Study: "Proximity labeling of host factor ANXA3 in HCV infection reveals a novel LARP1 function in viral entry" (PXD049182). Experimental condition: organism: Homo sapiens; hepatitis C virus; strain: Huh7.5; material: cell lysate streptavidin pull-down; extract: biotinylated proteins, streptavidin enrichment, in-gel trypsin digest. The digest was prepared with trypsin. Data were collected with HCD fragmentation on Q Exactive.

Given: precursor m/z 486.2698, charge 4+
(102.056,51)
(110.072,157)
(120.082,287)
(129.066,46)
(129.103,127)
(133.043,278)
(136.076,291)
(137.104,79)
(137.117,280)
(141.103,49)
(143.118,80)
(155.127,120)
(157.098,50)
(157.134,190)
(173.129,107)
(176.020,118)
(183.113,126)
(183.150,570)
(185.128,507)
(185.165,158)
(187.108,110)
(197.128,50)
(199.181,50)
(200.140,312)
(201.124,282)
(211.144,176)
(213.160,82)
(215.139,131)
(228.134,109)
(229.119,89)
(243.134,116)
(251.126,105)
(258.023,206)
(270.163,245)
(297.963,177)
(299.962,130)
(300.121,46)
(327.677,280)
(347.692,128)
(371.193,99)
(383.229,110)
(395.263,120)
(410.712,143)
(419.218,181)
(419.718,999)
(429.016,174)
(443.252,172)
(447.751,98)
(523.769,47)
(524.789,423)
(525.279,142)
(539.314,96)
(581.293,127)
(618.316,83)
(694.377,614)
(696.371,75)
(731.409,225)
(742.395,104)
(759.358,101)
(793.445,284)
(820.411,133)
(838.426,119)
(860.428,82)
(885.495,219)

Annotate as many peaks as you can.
[(102.056, "imm. E"), (143.118, "a_2"), (185.128, "y_1"), (270.163, "y_4 2+"), (300.121, "int(PSD)"), (327.677, "y_5 2+"), (347.692, "b_6 2+"), (371.193, "y_6 2+"), (410.712, "y_7-H2O 2+"), (419.718, "y_7 2+"), (447.751, "b_8 2+"), (524.789, "y_9 2+"), (539.314, "y_4"), (694.377, "b_6"), (793.445, "b_7"), (820.411, "y_7-H2O"), (838.426, "y_7")]

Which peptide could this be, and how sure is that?
IGR(+10)IEDVTPIPSDSTR(+10)R(+10)
Certainty: 99%
Close rivals: none

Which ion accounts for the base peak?
The annotation at m/z 419.718 is y_7 2+, which stands for the last 7 residues (PSDSTRR), charge 2+.

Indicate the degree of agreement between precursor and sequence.
Taking 486.2678 as the calculated m/z, the error equals +4.1 ppm.

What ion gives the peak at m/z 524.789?
Identity of m/z 524.789: y_9 2+ - the last 9 residues (PIPSDSTRR), charge 2+.

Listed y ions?
y1, y4, y5, y6, y7 and y9.